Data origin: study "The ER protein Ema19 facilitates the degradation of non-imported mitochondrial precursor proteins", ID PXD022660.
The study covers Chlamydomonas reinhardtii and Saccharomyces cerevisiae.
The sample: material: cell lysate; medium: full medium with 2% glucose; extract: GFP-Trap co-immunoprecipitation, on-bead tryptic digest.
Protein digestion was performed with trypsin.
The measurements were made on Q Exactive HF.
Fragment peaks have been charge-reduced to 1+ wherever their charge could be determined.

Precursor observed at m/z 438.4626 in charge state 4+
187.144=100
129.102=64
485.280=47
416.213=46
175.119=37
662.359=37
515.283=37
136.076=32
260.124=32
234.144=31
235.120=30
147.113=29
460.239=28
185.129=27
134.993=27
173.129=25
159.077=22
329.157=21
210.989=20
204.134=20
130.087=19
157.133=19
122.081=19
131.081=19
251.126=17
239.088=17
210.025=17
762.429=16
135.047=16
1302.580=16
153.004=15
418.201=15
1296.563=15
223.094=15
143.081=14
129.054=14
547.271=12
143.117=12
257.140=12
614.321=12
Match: TLPHFSKDDYSPESK
Match confidence: 0.90
Modified residues: none
Formula: C78H115N19O27
Matched intensity: 32%
Backbone bonds with an ion: 5 of 14
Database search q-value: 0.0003
Species: Saccharomyces cerevisiae
Stretches of unproven order: T1-H4, F5-Y10, P12-E13
Peak annotations:
187.144=100 = a2
129.102=64 = y1-H2O
485.280=47 = unassigned
416.213=46 = unassigned
175.119=37 = unassigned
662.359=37 = unassigned
515.283=37 = unassigned
136.076=32 = Y immonium
260.124=32 = unassigned
234.144=31 = y2
235.120=30 = unassigned
147.113=29 = y1
460.239=28 = y4
185.129=27 = unassigned
134.993=27 = unassigned
173.129=25 = unassigned
159.077=22 = unassigned
329.157=21 = unassigned
210.989=20 = unassigned
204.134=20 = unassigned
130.087=19 = y1-NH3
157.133=19 = unassigned
122.081=19 = unassigned
131.081=19 = unassigned
251.126=17 = unassigned
239.088=17 = unassigned
210.025=17 = unassigned
762.429=16 = unassigned
135.047=16 = unassigned
1302.580=16 = y11
153.004=15 = unassigned
418.201=15 = unassigned
1296.563=15 = unassigned
223.094=15 = unassigned
143.081=14 = unassigned
129.054=14 = unassigned
547.271=12 = y5
143.117=12 = unassigned
257.140=12 = unassigned
614.321=12 = unassigned